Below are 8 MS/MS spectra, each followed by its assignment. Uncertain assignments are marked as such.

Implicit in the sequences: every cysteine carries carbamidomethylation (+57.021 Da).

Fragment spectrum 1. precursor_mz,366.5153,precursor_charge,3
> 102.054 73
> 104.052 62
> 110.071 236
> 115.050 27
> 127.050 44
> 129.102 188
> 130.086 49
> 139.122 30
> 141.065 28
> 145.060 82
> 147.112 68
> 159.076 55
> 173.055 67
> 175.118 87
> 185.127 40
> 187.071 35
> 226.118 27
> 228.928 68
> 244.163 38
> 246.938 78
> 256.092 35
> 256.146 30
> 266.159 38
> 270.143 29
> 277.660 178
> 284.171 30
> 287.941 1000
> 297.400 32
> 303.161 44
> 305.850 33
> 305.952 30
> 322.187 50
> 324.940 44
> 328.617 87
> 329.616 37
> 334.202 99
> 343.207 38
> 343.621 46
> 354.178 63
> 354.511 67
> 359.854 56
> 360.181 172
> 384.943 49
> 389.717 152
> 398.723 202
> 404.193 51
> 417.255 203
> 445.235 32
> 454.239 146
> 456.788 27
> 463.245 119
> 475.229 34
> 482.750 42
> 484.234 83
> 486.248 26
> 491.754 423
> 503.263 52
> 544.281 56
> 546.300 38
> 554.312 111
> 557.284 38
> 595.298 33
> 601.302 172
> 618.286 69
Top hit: N[+0.9840]GEELHGGKR (prob. 99%)
Modified residues: deamidation on N1 | Calculated monoisotopic mass: 1096.5261 Da | Precursor error: -1.9 ppm | Matched intensity: 39% | Bonds covered: 7 of 9 | Organism: Homo sapiens | Measured neutral mass: 1096.524 Da
Matched peaks:
> 102.054 73 [immonium E]
> 104.052 62 [n/a]
> 110.071 236 [immonium H]
> 115.050 27 [n/a]
> 127.050 44 [n/a]
> 129.102 188 [n/a]
> 130.086 49 [n/a]
> 139.122 30 [n/a]
> 141.065 28 [n/a]
> 145.060 82 [a2]
> 147.112 68 [n/a]
> 159.076 55 [n/a]
> 173.055 67 [b2]
> 175.118 87 [y1]
> 185.127 40 [n/a]
> 187.071 35 [n/a]
> 226.118 27 [n/a]
> 228.928 68 [n/a]
> 244.163 38 [n/a]
> 246.938 78 [n/a]
> 256.092 35 [n/a]
> 256.146 30 [n/a]
> 266.159 38 [n/a]
> 270.143 29 [n/a]
> 277.660 178 [y5^2+]
> 284.171 30 [n/a]
> 287.941 1000 [n/a]
> 297.400 32 [n/a]
> 303.161 44 [n/a]
> 305.850 33 [n/a]
> 305.952 30 [n/a]
> 322.187 50 [n/a]
> 324.940 44 [n/a]
> 328.617 87 [n/a]
> 329.616 37 [n/a]
> 334.202 99 [y6^2+]
> 343.207 38 [y3-NH3]
> 343.621 46 [n/a]
> 354.178 63 [n/a]
> 354.511 67 [n/a]
> 359.854 56 [n/a]
> 360.181 172 [n/a]
> 384.943 49 [n/a]
> 389.717 152 [y7-H2O^2+]
> 398.723 202 [y7^2+]
> 404.193 51 [n/a]
> 417.255 203 [y4]
> 445.235 32 [n/a]
> 454.239 146 [y8-H2O^2+]
> 456.788 27 [n/a]
> 463.245 119 [y8^2+]
> 475.229 34 [n/a]
> 482.750 42 [y9-H2O^2+]
> 484.234 83 [n/a]
> 486.248 26 [n/a]
> 491.754 423 [y9^2+]
> 503.263 52 [n/a]
> 544.281 56 [n/a]
> 546.300 38 [n/a]
> 554.312 111 [y5]
> 557.284 38 [n/a]
> 595.298 33 [n/a]
> 601.302 172 [n/a]
> 618.286 69 [n/a]

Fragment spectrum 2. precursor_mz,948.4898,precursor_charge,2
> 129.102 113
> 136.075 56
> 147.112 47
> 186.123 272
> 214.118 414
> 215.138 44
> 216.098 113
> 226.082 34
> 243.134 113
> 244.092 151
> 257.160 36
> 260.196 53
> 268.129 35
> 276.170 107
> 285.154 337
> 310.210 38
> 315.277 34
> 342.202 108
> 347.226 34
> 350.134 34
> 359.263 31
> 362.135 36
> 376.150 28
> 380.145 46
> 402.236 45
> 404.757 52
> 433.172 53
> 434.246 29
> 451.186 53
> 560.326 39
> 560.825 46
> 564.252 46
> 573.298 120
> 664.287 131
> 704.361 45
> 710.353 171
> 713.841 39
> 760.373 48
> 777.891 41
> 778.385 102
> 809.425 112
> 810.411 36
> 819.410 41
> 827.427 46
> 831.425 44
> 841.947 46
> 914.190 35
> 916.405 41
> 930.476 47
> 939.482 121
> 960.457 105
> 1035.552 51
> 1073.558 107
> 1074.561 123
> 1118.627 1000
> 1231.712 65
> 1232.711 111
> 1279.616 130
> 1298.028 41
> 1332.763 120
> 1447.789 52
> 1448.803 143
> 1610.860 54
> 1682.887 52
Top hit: NVAYDTLPIVVHGNGPTK at M+1 (prob. 90%)
Modified residues: none | Calculated monoisotopic mass: 1893.9949 Da | Matched intensity: 62% | Bonds covered: 11 of 17 | Organism: Homo sapiens | Measured neutral mass: 1894.965 Da (M+1 peak)
Matched peaks:
> 129.102 113 [y1-H2O]
> 136.075 56 [immonium Y]
> 147.112 47 [y1]
> 186.123 272 [a2]
> 214.118 414 [b2]
> 215.138 44 [internal TL]
> 216.098 113 [n/a]
> 226.082 34 [n/a]
> 243.134 113 [n/a]
> 244.092 151 [n/a]
> 257.160 36 [a3]
> 260.196 53 [n/a]
> 268.129 35 [b3-NH3]
> 276.170 107 [n/a]
> 285.154 337 [b3]
> 310.210 38 [internal PIV]
> 315.277 34 [n/a]
> 342.202 108 [n/a]
> 347.226 34 [n/a]
> 350.134 34 [internal AYD]
> 359.263 31 [n/a]
> 362.135 36 [internal YDT-H2O]
> 376.150 28 [n/a]
> 380.145 46 [internal YDT]
> 402.236 45 [y4]
> 404.757 52 [n/a]
> 433.172 53 [n/a]
> 434.246 29 [n/a]
> 451.186 53 [n/a]
> 560.326 39 [n/a]
> 560.825 46 [n/a]
> 564.252 46 [n/a]
> 573.298 120 [y6]
> 664.287 131 [b6]
> 704.361 45 [n/a]
> 710.353 171 [y7]
> 713.841 39 [n/a]
> 760.373 48 [n/a]
> 777.891 41 [n/a]
> 778.385 102 [n/a]
> 809.425 112 [y8]
> 810.411 36 [n/a]
> 819.410 41 [n/a]
> 827.427 46 [n/a]
> 831.425 44 [n/a]
> 841.947 46 [n/a]
> 914.190 35 [n/a]
> 916.405 41 [n/a]
> 930.476 47 [n/a]
> 939.482 121 [parent-NH3^2+]
> 960.457 105 [n/a]
> 1035.552 51 [n/a]
> 1073.558 107 [n/a]
> 1074.561 123 [n/a]
> 1118.627 1000 [y11]
> 1231.712 65 [y12]
> 1232.711 111 [y12 isotope]
> 1279.616 130 [n/a]
> 1298.028 41 [n/a]
> 1332.763 120 [y13]
> 1447.789 52 [y14]
> 1448.803 143 [y14 isotope]
> 1610.860 54 [y15]
> 1682.887 52 [n/a]

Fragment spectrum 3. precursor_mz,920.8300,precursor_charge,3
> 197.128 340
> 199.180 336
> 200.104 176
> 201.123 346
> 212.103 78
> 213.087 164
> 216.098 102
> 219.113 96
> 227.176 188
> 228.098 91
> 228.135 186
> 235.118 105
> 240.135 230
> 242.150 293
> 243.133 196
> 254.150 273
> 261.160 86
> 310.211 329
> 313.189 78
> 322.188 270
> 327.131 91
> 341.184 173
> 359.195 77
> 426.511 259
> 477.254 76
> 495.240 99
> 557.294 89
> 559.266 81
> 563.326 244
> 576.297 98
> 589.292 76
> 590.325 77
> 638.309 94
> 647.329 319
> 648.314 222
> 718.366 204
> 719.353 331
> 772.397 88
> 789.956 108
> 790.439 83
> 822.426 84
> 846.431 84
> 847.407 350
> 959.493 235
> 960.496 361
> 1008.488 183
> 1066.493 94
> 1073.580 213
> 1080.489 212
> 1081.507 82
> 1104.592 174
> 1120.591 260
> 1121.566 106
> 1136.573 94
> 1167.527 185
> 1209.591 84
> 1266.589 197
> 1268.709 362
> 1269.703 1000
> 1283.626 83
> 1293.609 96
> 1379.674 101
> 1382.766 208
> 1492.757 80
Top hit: ISASLQSQSPEHLLPVLIQ[+0.9840]AAQLCR (prob. 85%)
Modified residues: deamidation on Q19 | Calculated monoisotopic mass: 2759.4640 Da | Precursor error: +1.5 ppm | Matched intensity: 35% | Bonds covered: 10 of 24 | Organism: Homo sapiens | Measured neutral mass: 2759.468 Da
Matched peaks:
> 197.128 340 [n/a]
> 199.180 336 [n/a]
> 200.104 176 [n/a]
> 201.123 346 [b2]
> 212.103 78 [n/a]
> 213.087 164 [n/a]
> 216.098 102 [n/a]
> 219.113 96 [n/a]
> 227.176 188 [n/a]
> 228.098 91 [n/a]
> 228.135 186 [n/a]
> 235.118 105 [n/a]
> 240.135 230 [n/a]
> 242.150 293 [n/a]
> 243.133 196 [n/a]
> 254.150 273 [b3-H2O]
> 261.160 86 [n/a]
> 310.211 329 [internal LPV]
> 313.189 78 [internal AQL]
> 322.188 270 [n/a]
> 327.131 91 [n/a]
> 341.184 173 [b4-H2O]
> 359.195 77 [b4]
> 426.511 259 [n/a]
> 477.254 76 [n/a]
> 495.240 99 [n/a]
> 557.294 89 [n/a]
> 559.266 81 [y4-NH3]
> 563.326 244 [n/a]
> 576.297 98 [y4]
> 589.292 76 [n/a]
> 590.325 77 [n/a]
> 638.309 94 [n/a]
> 647.329 319 [y5]
> 648.314 222 [n/a]
> 718.366 204 [y6]
> 719.353 331 [n/a]
> 772.397 88 [n/a]
> 789.956 108 [n/a]
> 790.439 83 [n/a]
> 822.426 84 [n/a]
> 846.431 84 [n/a]
> 847.407 350 [y7]
> 959.493 235 [n/a]
> 960.496 361 [y8]
> 1008.488 183 [n/a]
> 1066.493 94 [n/a]
> 1073.580 213 [y9]
> 1080.489 212 [n/a]
> 1081.507 82 [n/a]
> 1104.592 174 [n/a]
> 1120.591 260 [n/a]
> 1121.566 106 [n/a]
> 1136.573 94 [n/a]
> 1167.527 185 [n/a]
> 1209.591 84 [n/a]
> 1266.589 197 [n/a]
> 1268.709 362 [n/a]
> 1269.703 1000 [y11]
> 1283.626 83 [n/a]
> 1293.609 96 [n/a]
> 1379.674 101 [n/a]
> 1382.766 208 [y12]
> 1492.757 80 [n/a]

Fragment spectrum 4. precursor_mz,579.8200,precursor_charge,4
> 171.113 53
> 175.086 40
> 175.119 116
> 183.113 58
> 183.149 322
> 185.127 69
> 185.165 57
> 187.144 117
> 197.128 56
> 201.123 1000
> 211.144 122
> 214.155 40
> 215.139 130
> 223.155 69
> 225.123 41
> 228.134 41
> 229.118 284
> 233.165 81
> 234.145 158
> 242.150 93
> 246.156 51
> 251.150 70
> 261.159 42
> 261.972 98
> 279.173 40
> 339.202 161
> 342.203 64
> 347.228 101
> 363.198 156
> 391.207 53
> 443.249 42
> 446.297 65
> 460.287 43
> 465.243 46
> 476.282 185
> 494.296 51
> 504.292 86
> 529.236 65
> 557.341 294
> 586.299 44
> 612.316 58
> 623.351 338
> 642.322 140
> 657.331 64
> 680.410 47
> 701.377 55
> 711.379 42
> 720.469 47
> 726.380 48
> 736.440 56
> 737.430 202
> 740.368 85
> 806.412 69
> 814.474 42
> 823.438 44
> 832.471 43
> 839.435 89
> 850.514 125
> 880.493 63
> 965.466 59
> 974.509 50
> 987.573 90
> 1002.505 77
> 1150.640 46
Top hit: DILTPIQ[+0.9840]IEAAYHLGPHVISK (prob. 80%); or DILTPIQIEAAYHLGPHVISK at M+1 (prob. 20%)
Organism: Homo sapiens | Measured neutral mass: 2315.251 Da
Matched peaks, assuming the first:
> 171.113 53 [n/a]
> 175.086 40 [n/a]
> 175.119 116 [n/a]
> 183.113 58 [n/a]
> 183.149 322 [n/a]
> 185.127 69 [n/a]
> 185.165 57 [n/a]
> 187.144 117 [n/a]
> 197.128 56 [n/a]
> 201.123 1000 [a2]
> 211.144 122 [n/a]
> 214.155 40 [n/a]
> 215.139 130 [y4-NH3^2+]
> 223.155 69 [n/a]
> 225.123 41 [n/a]
> 228.134 41 [n/a]
> 229.118 284 [b2]
> 233.165 81 [n/a]
> 234.145 158 [y2]
> 242.150 93 [n/a]
> 246.156 51 [n/a]
> 251.150 70 [n/a]
> 261.159 42 [n/a]
> 261.972 98 [n/a]
> 279.173 40 [n/a]
> 339.202 161 [n/a]
> 342.203 64 [b3]
> 347.228 101 [y3]
> 363.198 156 [n/a]
> 391.207 53 [internal GPHV]
> 443.249 42 [b4]
> 446.297 65 [y4]
> 460.287 43 [n/a]
> 465.243 46 [n/a]
> 476.282 185 [n/a]
> 494.296 51 [y9^2+]
> 504.292 86 [n/a]
> 529.236 65 [n/a]
> 557.341 294 [n/a]
> 586.299 44 [n/a]
> 612.316 58 [n/a]
> 623.351 338 [n/a]
> 642.322 140 [n/a]
> 657.331 64 [n/a]
> 680.410 47 [y6]
> 701.377 55 [n/a]
> 711.379 42 [y13^2+]
> 720.469 47 [n/a]
> 726.380 48 [n/a]
> 736.440 56 [n/a]
> 737.430 202 [y7]
> 740.368 85 [n/a]
> 806.412 69 [n/a]
> 814.474 42 [n/a]
> 823.438 44 [y15-H2O^2+]
> 832.471 43 [n/a]
> 839.435 89 [n/a]
> 850.514 125 [y8]
> 880.493 63 [n/a]
> 965.466 59 [n/a]
> 974.509 50 [n/a]
> 987.573 90 [y9]
> 1002.505 77 [n/a]
> 1150.640 46 [y10]

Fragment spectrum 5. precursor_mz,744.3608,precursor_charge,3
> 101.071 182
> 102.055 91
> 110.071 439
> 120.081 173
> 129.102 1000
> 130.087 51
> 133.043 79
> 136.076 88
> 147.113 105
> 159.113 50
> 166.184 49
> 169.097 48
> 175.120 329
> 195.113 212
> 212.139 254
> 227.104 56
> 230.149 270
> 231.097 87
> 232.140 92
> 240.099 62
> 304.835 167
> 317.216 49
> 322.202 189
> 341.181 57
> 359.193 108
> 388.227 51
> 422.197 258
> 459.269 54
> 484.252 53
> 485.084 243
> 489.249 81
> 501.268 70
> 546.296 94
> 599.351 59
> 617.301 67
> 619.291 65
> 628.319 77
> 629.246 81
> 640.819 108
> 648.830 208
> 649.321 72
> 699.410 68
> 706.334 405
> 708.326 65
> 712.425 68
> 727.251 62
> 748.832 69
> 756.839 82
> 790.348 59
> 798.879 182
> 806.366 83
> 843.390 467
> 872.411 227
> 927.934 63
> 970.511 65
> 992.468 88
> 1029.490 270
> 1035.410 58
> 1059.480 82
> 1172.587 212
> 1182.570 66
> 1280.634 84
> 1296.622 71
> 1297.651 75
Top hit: TKEQFGQDGPISVHCSAGVGR at M+1 (prob. 90%)
Modified residues: only the fixed ones | Calculated monoisotopic mass: 2229.0597 Da | Matched intensity: 51% | Bonds covered: 13 of 20 | Measured neutral mass: 2230.061 Da (M+1 peak)
Matched peaks:
> 101.071 182 [immonium Q]
> 102.055 91 [immonium E]
> 110.071 439 [immonium H]
> 120.081 173 [immonium F]
> 129.102 1000 [n/a]
> 130.087 51 [n/a]
> 133.043 79 [immonium C(cam)]
> 136.076 88 [n/a]
> 147.113 105 [n/a]
> 159.113 50 [n/a]
> 166.184 49 [n/a]
> 169.097 48 [n/a]
> 175.120 329 [y1]
> 195.113 212 [n/a]
> 212.139 254 [b2-H2O]
> 227.104 56 [n/a]
> 230.149 270 [b2]
> 231.097 87 [n/a]
> 232.140 92 [y2]
> 240.099 62 [n/a]
> 304.835 167 [n/a]
> 317.216 49 [n/a]
> 322.202 189 [n/a]
> 341.181 57 [b3-H2O]
> 359.193 108 [b3]
> 388.227 51 [y4]
> 422.197 258 [y8^2+]
> 459.269 54 [y5]
> 484.252 53 [n/a]
> 485.084 243 [n/a]
> 489.249 81 [n/a]
> 501.268 70 [n/a]
> 546.296 94 [y6]
> 599.351 59 [n/a]
> 617.301 67 [b5-NH3]
> 619.291 65 [n/a]
> 628.319 77 [n/a]
> 629.246 81 [n/a]
> 640.819 108 [n/a]
> 648.830 208 [y13^2+]
> 649.321 72 [n/a]
> 699.410 68 [n/a]
> 706.334 405 [y7]
> 708.326 65 [n/a]
> 712.425 68 [n/a]
> 727.251 62 [n/a]
> 748.832 69 [n/a]
> 756.839 82 [n/a]
> 790.348 59 [n/a]
> 798.879 182 [y16^2+]
> 806.366 83 [n/a]
> 843.390 467 [y8]
> 872.411 227 [y17^2+]
> 927.934 63 [y18-NH3^2+]
> 970.511 65 [n/a]
> 992.468 88 [y19-NH3^2+]
> 1029.490 270 [y10]
> 1035.410 58 [n/a]
> 1059.480 82 [n/a]
> 1172.587 212 [n/a]
> 1182.570 66 [n/a]
> 1280.634 84 [n/a]
> 1296.622 71 [y13]
> 1297.651 75 [n/a]

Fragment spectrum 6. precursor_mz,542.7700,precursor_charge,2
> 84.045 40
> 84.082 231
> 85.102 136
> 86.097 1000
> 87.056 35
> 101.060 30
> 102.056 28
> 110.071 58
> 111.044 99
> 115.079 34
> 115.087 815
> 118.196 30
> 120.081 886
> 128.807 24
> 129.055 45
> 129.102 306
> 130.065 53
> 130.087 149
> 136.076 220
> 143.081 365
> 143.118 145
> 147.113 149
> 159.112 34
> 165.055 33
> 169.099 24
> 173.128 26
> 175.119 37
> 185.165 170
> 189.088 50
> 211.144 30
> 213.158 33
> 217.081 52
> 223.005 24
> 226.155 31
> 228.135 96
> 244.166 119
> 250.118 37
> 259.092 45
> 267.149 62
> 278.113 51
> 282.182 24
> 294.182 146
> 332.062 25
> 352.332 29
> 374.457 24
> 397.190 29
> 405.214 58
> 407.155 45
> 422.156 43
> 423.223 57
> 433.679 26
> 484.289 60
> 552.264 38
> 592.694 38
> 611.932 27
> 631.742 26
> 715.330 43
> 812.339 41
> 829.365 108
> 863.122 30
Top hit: [+43.0058]-VINYEEFK (prob. 99%)
Modified residues: carbamylation on the N-terminus | Calculated monoisotopic mass: 1083.5237 Da | Precursor error: +1.6 ppm | Matched intensity: 75% | Bonds covered: 7 of 7 | Organism: Homo sapiens | Measured neutral mass: 1083.525 Da
Matched peaks:
> 84.045 40 [immonium E-H2O]
> 84.082 231 [immonium K-NH3]
> 85.102 136 [n/a]
> 86.097 1000 [immonium L/I]
> 87.056 35 [immonium N]
> 101.060 30 [n/a]
> 102.056 28 [immonium E]
> 110.071 58 [n/a]
> 111.044 99 [n/a]
> 115.079 34 [n/a]
> 115.087 815 [a1]
> 118.196 30 [n/a]
> 120.081 886 [immonium F]
> 128.807 24 [n/a]
> 129.055 45 [n/a]
> 129.102 306 [y1-H2O]
> 130.065 53 [n/a]
> 130.087 149 [y1-NH3]
> 136.076 220 [immonium Y]
> 143.081 365 [b1]
> 143.118 145 [n/a]
> 147.113 149 [y1]
> 159.112 34 [n/a]
> 165.055 33 [n/a]
> 169.099 24 [n/a]
> 173.128 26 [n/a]
> 175.119 37 [n/a]
> 185.165 170 [n/a]
> 189.088 50 [n/a]
> 211.144 30 [n/a]
> 213.158 33 [n/a]
> 217.081 52 [n/a]
> 223.005 24 [n/a]
> 226.155 31 [n/a]
> 228.135 96 [internal IN]
> 244.166 119 [n/a]
> 250.118 37 [internal NY-CO]
> 259.092 45 [internal EE]
> 267.149 62 [n/a]
> 278.113 51 [internal NY]
> 282.182 24 [n/a]
> 294.182 146 [y2]
> 332.062 25 [n/a]
> 352.332 29 [n/a]
> 374.457 24 [n/a]
> 397.190 29 [n/a]
> 405.214 58 [y3-H2O]
> 407.155 45 [internal NYE]
> 422.156 43 [internal YEE]
> 423.223 57 [y3]
> 433.679 26 [n/a]
> 484.289 60 [n/a]
> 552.264 38 [y4]
> 592.694 38 [n/a]
> 611.932 27 [n/a]
> 631.742 26 [n/a]
> 715.330 43 [y5]
> 812.339 41 [y6-NH3]
> 829.365 108 [y6]
> 863.122 30 [n/a]

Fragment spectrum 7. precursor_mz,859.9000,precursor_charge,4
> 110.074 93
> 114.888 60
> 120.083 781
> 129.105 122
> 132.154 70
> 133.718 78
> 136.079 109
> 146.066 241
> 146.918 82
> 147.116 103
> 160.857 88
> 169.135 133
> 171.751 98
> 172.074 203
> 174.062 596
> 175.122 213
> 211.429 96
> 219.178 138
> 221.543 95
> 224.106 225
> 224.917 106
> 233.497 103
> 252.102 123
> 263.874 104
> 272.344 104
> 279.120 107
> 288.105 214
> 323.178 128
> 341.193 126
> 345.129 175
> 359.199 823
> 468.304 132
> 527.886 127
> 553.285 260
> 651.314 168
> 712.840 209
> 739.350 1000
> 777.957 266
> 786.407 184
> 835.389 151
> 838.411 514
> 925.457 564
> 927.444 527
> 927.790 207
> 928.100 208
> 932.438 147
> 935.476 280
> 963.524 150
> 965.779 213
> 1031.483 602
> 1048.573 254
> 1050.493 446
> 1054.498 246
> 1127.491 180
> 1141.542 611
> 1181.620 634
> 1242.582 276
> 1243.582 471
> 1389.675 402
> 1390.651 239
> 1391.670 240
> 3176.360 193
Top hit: [+43.0058]-NGQLNGFHEAFIEEGTFLFTSESVGEGHPDK (prob. 60%)
Measured neutral mass: 3435.571 Da
Matched peaks:
> 110.074 93 [immonium H]
> 114.888 60 [n/a]
> 120.083 781 [immonium F]
> 129.105 122 [y1-H2O]
> 132.154 70 [n/a]
> 133.718 78 [n/a]
> 136.079 109 [n/a]
> 146.066 241 [n/a]
> 146.918 82 [n/a]
> 147.116 103 [y1]
> 160.857 88 [n/a]
> 169.135 133 [n/a]
> 171.751 98 [n/a]
> 172.074 203 [n/a]
> 174.062 596 [n/a]
> 175.122 213 [n/a]
> 211.429 96 [n/a]
> 219.178 138 [n/a]
> 221.543 95 [n/a]
> 224.106 225 [n/a]
> 224.917 106 [n/a]
> 233.497 103 [n/a]
> 252.102 123 [n/a]
> 263.874 104 [n/a]
> 272.344 104 [n/a]
> 279.120 107 [n/a]
> 288.105 214 [n/a]
> 323.178 128 [n/a]
> 341.193 126 [n/a]
> 345.129 175 [n/a]
> 359.199 823 [y3]
> 468.304 132 [n/a]
> 527.886 127 [n/a]
> 553.285 260 [y5]
> 651.314 168 [n/a]
> 712.840 209 [n/a]
> 739.350 1000 [y7]
> 777.957 266 [n/a]
> 786.407 184 [n/a]
> 835.389 151 [n/a]
> 838.411 514 [n/a]
> 925.457 564 [y9]
> 927.444 527 [n/a]
> 927.790 207 [n/a]
> 928.100 208 [n/a]
> 932.438 147 [n/a]
> 935.476 280 [n/a]
> 963.524 150 [n/a]
> 965.779 213 [n/a]
> 1031.483 602 [n/a]
> 1048.573 254 [n/a]
> 1050.493 446 [n/a]
> 1054.498 246 [y10]
> 1127.491 180 [n/a]
> 1141.542 611 [y11]
> 1181.620 634 [n/a]
> 1242.582 276 [y12]
> 1243.582 471 [n/a]
> 1389.675 402 [n/a]
> 1390.651 239 [n/a]
> 1391.670 240 [n/a]
> 3176.360 193 [n/a]

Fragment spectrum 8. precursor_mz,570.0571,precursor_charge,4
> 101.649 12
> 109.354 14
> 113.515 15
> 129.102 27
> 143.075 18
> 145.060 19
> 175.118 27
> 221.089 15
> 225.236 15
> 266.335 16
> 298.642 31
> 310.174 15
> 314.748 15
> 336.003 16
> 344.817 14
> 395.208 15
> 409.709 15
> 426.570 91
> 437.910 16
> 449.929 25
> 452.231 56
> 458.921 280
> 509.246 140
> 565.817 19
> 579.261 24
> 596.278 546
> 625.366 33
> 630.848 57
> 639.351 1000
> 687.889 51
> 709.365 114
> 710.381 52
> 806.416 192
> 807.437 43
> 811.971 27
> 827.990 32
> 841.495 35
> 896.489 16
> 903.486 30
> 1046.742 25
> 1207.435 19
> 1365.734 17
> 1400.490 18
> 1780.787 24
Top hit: [+42.0106]-KREEAPSLRPAPPPISGGGYR (prob. 90%)
Modified residues: acetylation on the N-terminus | Calculated monoisotopic mass: 2276.2026 Da | Precursor error: -1.4 ppm | Matched intensity: 81% | Bonds covered: 9 of 20 | Organism: Homo sapiens | Measured neutral mass: 2276.199 Da
Matched peaks:
> 101.649 12 [n/a]
> 109.354 14 [n/a]
> 113.515 15 [n/a]
> 129.102 27 [n/a]
> 143.075 18 [n/a]
> 145.060 19 [internal SG]
> 175.118 27 [y1]
> 221.089 15 [n/a]
> 225.236 15 [n/a]
> 266.335 16 [n/a]
> 298.642 31 [y6^2+]
> 310.174 15 [n/a]
> 314.748 15 [n/a]
> 336.003 16 [n/a]
> 344.817 14 [n/a]
> 395.208 15 [y3]
> 409.709 15 [n/a]
> 426.570 91 [b11^3+]
> 437.910 16 [n/a]
> 449.929 25 [n/a]
> 452.231 56 [y4]
> 458.921 280 [b12^3+]
> 509.246 140 [y5]
> 565.817 19 [n/a]
> 579.261 24 [y6-NH3]
> 596.278 546 [y6]
> 625.366 33 [n/a]
> 630.848 57 [b11-NH3^2+]
> 639.351 1000 [b11^2+]
> 687.889 51 [b12^2+]
> 709.365 114 [y7]
> 710.381 52 [n/a]
> 806.416 192 [y8]
> 807.437 43 [n/a]
> 811.971 27 [n/a]
> 827.990 32 [n/a]
> 841.495 35 [n/a]
> 896.489 16 [n/a]
> 903.486 30 [n/a]
> 1046.742 25 [n/a]
> 1207.435 19 [n/a]
> 1365.734 17 [n/a]
> 1400.490 18 [n/a]
> 1780.787 24 [n/a]

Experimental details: Sample origin: Homo sapiens. The digest was prepared with trypsin. The fragmentation method was HCD.